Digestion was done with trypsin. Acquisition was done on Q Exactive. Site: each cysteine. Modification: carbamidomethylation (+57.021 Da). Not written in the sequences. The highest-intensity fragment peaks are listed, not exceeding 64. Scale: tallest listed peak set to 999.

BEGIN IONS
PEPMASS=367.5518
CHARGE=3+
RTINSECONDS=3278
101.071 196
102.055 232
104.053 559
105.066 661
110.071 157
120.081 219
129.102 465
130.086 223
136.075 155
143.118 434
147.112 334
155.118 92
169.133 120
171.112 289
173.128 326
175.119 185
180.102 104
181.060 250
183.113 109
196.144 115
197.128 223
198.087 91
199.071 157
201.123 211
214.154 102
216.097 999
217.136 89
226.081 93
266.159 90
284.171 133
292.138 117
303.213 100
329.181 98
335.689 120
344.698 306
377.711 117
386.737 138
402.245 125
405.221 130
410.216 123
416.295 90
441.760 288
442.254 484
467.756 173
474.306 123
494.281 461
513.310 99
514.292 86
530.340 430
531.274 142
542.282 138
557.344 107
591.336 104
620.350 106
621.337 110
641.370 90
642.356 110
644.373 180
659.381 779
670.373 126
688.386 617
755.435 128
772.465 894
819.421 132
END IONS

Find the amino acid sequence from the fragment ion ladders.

The 3+ precursor ion, m/z 367.5518, has neutral mass 1099.634 Da.

y-ion series, C-terminus onward, starting at 19.018 (water plus a proton):
y1 147.112: +128.094 = K
y2 303.213: +156.101 = R
y3 416.295: +113.082 = L/I
y4 530.340: +114.045 = N
y5 659.381: +129.041 = E
y6 772.465: +113.084 = L/I
Whole peptide (MH+) minus the last y ion: 328.18 = an unread stretch

Stepping through the b ions from the N-terminus, beginning from a proton (1.007):
b2 201.123: +200.116 = tentatively L/I + S, or T + V, order unknown
b3 329.181: +128.058 = Q

Reading, N- to C-terminus: <200.116>QLENLRK (unresolved stretches are given as masses). Mass does not tell L from I, so L stands for either.

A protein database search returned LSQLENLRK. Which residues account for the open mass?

200.116 = LS (calculated 200.116)
Whole peptide: calculated 1099.635 Da, measured 1099.634.

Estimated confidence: 99%
Annotated peaks: 772.465 (y6); 659.381 (y5); 442.254 (y7-NH3(2+)); 129.102 (y1-H2O); 494.281 (y8(2+)); 530.340 (y4); 147.112 (y1); 173.128 (a2); 441.760 (y7-H2O(2+)); 102.055 (Imm-E); 130.086 (y1-NH3); 201.123 (b2); 101.071 (Imm-Q); 386.737 (y6(2+)); 755.435 (y6-NH3); 642.356 (y5-NH3); 183.113 (b2-H2O); 303.213 (y2); 513.310 (y4-NH3); 329.181 (b3); 416.295 (y3); 641.370 (y5-H2O)